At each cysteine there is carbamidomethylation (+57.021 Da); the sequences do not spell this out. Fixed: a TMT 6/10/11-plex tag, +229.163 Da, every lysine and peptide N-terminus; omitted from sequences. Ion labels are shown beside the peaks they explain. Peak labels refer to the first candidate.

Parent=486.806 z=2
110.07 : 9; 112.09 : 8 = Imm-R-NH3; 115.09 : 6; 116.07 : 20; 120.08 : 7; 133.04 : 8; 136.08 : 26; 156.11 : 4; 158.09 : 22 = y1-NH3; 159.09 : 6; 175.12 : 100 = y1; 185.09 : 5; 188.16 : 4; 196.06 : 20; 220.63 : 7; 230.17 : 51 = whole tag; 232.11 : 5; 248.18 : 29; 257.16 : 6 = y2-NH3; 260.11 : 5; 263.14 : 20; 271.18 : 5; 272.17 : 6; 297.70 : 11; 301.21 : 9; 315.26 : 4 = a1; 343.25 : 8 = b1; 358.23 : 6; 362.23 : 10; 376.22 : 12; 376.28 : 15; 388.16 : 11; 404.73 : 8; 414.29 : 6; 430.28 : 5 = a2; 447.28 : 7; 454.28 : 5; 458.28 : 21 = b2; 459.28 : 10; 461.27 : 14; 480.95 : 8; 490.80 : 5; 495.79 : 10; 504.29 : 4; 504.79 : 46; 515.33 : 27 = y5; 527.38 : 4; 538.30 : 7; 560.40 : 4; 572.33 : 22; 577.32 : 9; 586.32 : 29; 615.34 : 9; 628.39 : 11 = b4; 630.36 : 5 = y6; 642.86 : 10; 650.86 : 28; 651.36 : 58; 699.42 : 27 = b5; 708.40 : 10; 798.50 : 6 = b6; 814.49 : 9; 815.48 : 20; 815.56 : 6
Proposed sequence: LDGLAVR, 95%
Theoretical neutral mass: 971.5967 Da
Backbone bonds with an ion: 5 of 6
Source protein: Glyceraldehyde-3-phosphate dehydrogenase (gap, A0A6P1ZG86)
Measured neutral mass: 971.597 Da
Residues the ladder does not order: G3-L4

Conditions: The material is from Oceanidesulfovibrio marinus. Conditions of this sample: run type: fraction series; strain: CS1; material: cells. Proteins were proteolysed with trypsin. The mass spectrometer used was Q Exactive Plus, with HCD as the fragmentation method.